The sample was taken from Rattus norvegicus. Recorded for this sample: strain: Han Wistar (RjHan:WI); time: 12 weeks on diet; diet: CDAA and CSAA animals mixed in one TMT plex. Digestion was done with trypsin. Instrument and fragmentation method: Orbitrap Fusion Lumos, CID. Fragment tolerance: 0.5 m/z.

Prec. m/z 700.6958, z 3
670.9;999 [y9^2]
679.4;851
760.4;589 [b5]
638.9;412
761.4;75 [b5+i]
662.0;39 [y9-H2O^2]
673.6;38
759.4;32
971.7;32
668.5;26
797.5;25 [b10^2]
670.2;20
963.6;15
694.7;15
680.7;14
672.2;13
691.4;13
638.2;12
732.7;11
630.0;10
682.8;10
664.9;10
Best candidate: [+229.1629]-TVTNDPSYK[+229.1629]ENAM[+15.9949]R (prob. 0.90)
Modified residues: a TMT 6/10/11-plex tag on the N-terminus, a TMT 6/10/11-plex tag on K9 and oxidation on M13
Monoisotopic mass: 2099.0723 Da
Share of listed intensity explained: 53%
Cleavages seen: 2 of 13
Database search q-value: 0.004
Organism: Rattus norvegicus
Observed mass: 2099.066 Da